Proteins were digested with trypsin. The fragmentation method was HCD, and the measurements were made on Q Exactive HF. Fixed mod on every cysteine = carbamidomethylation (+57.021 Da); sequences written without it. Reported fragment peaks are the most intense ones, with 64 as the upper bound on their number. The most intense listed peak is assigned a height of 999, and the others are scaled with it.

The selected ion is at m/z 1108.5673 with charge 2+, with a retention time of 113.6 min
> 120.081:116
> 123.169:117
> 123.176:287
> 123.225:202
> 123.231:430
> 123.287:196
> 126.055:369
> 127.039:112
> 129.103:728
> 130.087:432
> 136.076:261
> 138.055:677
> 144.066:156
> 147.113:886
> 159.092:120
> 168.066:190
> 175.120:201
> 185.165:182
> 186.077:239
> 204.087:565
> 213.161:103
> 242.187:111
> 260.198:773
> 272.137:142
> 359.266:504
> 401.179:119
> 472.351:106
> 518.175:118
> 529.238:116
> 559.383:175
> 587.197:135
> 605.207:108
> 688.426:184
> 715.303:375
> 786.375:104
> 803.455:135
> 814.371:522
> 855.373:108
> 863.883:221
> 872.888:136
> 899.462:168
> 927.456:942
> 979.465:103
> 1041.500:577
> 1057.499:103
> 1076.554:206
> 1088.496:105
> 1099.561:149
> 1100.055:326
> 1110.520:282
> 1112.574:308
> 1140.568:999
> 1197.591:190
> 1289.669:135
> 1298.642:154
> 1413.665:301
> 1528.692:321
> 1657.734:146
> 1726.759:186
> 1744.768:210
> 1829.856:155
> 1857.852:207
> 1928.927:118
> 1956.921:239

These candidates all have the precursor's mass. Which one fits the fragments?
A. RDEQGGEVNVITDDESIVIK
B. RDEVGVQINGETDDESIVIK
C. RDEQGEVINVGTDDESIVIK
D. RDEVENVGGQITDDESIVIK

Final answer: C, RDEQGEVINVGTDDESIVIK. Matched fragment ions of the b and y series: 19 for A, 18 for B, 26 for C and 18 for D.

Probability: 99%
Fragment assignments: 1140.568: b10 | 927.456: b8 | 147.113: y1 | 260.198: y2 | 129.103: y1-H2O | 1041.500: b9 | 814.371: b7 | 359.266: y3 | 130.087: y1-NH3 | 715.303: b6 | 1100.055: precursor-NH3 2+ | 1528.692: b14 | 1112.574: a10 | 1413.665: b13 | 1956.921: b18 | 863.883: b16-H2O 2+ | 1744.768: b16 | 1857.852: b17 | 1076.554: y10 | 1197.591: b11 | 1726.759: b16-H2O | 688.426: y6 | 185.165: int(VI-CO) | 559.383: y5 | 899.462: y17-H2O 2+ | 1829.856: a17 | 1298.642: b12 | 1099.561: precursor-H2O 2+ | 1657.734: b15 | 272.137: b2 | 872.888: b16 2+ | 1289.669: y12 | 803.455: y7 | 401.179: b3 | 1928.927: a18 | 529.238: b4 | 242.187: y2-H2O | 472.351: y4 | 786.375: a7 | 213.161: int(VI)